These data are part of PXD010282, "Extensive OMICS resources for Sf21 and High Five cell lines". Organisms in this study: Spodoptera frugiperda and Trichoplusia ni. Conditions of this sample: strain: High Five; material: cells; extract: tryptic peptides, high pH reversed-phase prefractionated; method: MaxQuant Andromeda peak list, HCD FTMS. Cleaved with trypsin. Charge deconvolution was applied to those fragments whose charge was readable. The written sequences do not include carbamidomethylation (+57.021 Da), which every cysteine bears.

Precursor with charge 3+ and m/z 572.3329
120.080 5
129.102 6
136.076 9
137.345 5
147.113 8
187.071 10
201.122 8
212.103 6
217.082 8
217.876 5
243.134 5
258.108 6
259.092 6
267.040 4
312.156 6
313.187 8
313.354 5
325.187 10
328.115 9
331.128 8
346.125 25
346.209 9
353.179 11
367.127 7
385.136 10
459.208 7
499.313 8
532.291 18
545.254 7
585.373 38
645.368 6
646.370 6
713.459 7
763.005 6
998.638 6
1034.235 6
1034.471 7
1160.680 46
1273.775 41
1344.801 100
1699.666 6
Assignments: 585.373: y5, 713.459: y6 +K, 499.313: y9++ +NGL, 1160.680: y10 +Y, 1273.775: y11 +L, 1344.801: y12 +A, 187.071: b2 +EG, 258.108: b3 +A, 353.179: b4-H2O, 313.187: internal-GALA, 136.076: Y immonium
Match: EGALALYNGLKPTLVR
Conf.: 0.99
Mods: none
Chemical formula: C78H131N21O22
Precursor mass error: -0.5 ppm
Cleavages seen: 8 of 15
From protein: Mitochondrial ornithine transporter 1 (LOC113508295, A0A7E5X305)
Position in protein: 264-279
Organism: Trichoplusia ni
Measured neutral mass: 1713.977 Da
Order taken from the database: E1-G2, N8-L10, P12-R16